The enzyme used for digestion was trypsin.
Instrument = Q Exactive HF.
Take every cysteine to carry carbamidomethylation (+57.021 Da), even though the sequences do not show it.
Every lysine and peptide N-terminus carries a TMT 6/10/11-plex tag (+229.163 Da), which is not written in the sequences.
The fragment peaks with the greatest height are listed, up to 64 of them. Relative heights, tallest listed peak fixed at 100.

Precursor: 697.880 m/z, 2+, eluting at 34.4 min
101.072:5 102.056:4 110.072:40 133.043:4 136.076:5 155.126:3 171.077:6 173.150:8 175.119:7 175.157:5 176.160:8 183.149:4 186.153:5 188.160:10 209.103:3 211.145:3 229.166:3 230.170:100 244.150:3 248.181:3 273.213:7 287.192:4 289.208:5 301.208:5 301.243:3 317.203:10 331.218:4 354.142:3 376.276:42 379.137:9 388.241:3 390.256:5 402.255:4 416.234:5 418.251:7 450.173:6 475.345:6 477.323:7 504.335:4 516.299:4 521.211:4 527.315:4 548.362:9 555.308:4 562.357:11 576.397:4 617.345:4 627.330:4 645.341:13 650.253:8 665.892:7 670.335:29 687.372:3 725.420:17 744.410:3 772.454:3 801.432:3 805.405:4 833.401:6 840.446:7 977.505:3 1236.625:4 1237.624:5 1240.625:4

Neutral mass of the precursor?
1393.745 Da [(m/z − 1.00728) × 2].

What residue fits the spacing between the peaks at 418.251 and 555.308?
Gap: 137.057 | Match: histidine (H) | Residue mass: 137.059

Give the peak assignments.
110.072 Imm-H, 136.076 Imm-Y, 230.170 intact tag, 289.208 a1, 317.203 b1, 354.142 int. THD, 376.276 y1, 390.256 a2, 418.251 b2, 527.315 a3, 555.308 b3, 562.357 y2, 670.335 b4, 725.420 y3, 805.405 a5, 833.401 b5, 840.446 y4, 977.505 y5

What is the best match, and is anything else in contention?
STHDYWK, 99%

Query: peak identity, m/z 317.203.
The peak at m/z 317.203 belongs to b1, i.e. the first residue (S), charge 1+.

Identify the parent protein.
Inorganic pyrophosphatase (Ppa1, Q9D819), residues 222 to 228.